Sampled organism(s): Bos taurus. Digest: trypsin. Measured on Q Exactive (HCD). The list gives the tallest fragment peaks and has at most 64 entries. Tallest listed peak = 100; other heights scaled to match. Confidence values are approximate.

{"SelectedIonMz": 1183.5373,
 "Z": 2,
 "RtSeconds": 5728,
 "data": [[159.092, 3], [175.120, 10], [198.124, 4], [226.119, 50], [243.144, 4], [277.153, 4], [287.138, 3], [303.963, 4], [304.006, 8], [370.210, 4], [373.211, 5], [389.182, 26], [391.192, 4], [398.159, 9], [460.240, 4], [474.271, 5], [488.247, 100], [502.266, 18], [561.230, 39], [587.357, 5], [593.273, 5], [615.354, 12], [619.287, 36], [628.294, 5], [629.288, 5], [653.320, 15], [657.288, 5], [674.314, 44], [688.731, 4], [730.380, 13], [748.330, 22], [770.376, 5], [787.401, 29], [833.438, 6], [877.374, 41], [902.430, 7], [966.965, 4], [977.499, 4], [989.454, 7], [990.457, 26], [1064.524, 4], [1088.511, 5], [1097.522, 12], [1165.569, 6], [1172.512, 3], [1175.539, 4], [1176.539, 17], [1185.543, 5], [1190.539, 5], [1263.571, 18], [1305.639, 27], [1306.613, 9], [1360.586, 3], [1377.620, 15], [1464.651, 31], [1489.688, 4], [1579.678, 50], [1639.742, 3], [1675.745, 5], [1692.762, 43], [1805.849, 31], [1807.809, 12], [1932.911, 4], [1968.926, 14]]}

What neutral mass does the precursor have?
Subtract 1.00728 from the m/z and multiply the result by 2: 2365.060 Da.

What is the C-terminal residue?
Arginine, i.e. R.

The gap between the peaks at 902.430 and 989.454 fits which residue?
The distance between the peaks is 87.024, which fits the residue mass of serine (S), 87.032.

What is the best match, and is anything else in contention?
GDPQYLLDSNSWIEEMPSER (near certain, 99%)

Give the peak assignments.
y1+ (175.120), y3+ (391.192), y4+ (488.247), y5+ (619.287), y6+ (748.330), y7+ (877.374), y8+ (990.457), y9+ (1176.539), y10+ (1263.571), y11+ (1377.620), y12+ (1464.651), y13+ (1579.678), y14+ (1692.762), y15+ (1805.849), y16+ (1968.926), y18++ (1097.522), b5+ (561.230), b6+ (674.314), b7+ (787.401), b8+ (902.430), b9+ (989.454), b11+ (1190.539), b13+ (1489.688), y2-NH3+ (287.138), y11-NH3+ (1360.586), y14-NH3+ (1675.745), y18-H2O++ (1088.511), b6-NH3+ (657.288), b7-NH3+ (770.376), b11-H2O+ (1172.512), int PQ-CO (198.124), int PQ (226.119), int YL (277.153), int PQY (389.182), int PQYL (502.266), int PQYLL (615.354), int PQYLLD (730.380), imm W (159.092)

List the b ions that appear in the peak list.
b5, b6, b7, b8, b9, b11 and b13.